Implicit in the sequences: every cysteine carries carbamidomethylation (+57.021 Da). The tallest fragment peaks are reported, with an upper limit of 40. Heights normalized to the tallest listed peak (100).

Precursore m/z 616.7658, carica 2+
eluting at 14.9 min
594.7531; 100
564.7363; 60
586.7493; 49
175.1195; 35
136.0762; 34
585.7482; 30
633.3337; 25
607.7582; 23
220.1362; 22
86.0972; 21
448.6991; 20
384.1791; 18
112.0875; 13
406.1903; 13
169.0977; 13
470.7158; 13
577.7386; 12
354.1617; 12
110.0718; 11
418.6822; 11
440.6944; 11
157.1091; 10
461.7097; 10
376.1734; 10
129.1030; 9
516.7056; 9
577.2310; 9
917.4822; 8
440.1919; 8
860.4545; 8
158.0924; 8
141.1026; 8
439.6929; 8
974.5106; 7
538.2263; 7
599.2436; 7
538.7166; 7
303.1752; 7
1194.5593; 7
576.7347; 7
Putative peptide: no reliable match
Measured neutral mass: 1231.517 Da

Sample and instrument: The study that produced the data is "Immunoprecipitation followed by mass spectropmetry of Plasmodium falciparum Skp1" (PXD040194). Material from Plasmodium falciparum 3D7 was analysed. Enzymatic digestion was performed using trypsin. The measurements used Q Exactive HF as the mass spectrometer and HCD for fragmentation.